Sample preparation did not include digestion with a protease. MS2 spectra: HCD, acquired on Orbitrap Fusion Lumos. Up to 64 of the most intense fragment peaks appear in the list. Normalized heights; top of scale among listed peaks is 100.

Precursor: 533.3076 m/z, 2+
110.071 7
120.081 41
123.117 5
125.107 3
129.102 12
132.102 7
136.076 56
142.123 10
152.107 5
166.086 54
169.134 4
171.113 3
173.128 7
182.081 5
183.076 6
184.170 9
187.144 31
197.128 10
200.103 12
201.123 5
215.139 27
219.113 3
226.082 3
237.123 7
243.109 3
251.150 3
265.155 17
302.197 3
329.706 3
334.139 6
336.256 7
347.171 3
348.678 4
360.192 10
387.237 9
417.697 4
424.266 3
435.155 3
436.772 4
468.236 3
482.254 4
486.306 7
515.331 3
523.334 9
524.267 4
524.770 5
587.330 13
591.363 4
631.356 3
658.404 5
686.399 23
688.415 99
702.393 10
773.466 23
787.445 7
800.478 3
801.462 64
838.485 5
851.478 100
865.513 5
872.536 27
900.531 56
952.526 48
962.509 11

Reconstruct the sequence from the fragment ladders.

Neutral precursor mass: 1064.601 Da, from m/z 533.3076 at charge 2+.

y series, C-terminal residue first, counted from water plus a proton (19.018):
y1 166.086: +147.068 = F
y2 265.155: +99.069 = V
y(n) 591.363: +326.208 = an open gap
y(n) 688.415: +97.052 = P
y(n) 851.478: +163.063 = Y
y(n) 952.526: +101.048 = T
What remains between the final y ion and the whole peptide (MH+)? 113.08 = L/I

b series, N-terminal residue first, counted from a proton (1.007):
b2 215.139: +214.132 = a gap (could be L/I + T, in either order)
b(n) 631.356: +416.217 = an open gap
b(n) 702.393: +71.037 = A
b(n) 801.462: +99.069 = V
b(n) 900.531: +99.069 = V
The gap from the last b ion to the whole peptide (MH+, less water) is 147.07, which corresponds to F

From b 631.356, y 591.363 and the neutral mass: 156.10 = R

Match: LTYPRAVVF, calculated mass 1064.602 Da. The ladders do not distinguish L from I.

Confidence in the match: almost certain
Peak labels: 120.081 [imm(F)], 136.076 [imm(Y)], 166.086 [y(1)], 171.113 [int AV], 187.144 [a(2)], 197.128 [b(2)-H2O], 215.139 [b(2)], 265.155 [y(2)], 360.192 [b(3)-H2O], 424.266 [int PRAV], 523.334 [int PRAVV], 591.363 [y(5)], 631.356 [b(5)], 688.415 [y(6)], 702.393 [b(6)], 773.466 [a(7)], 801.462 [b(7)], 851.478 [y(7)], 872.536 [a(8)], 900.531 [b(8)], 952.526 [y(8)]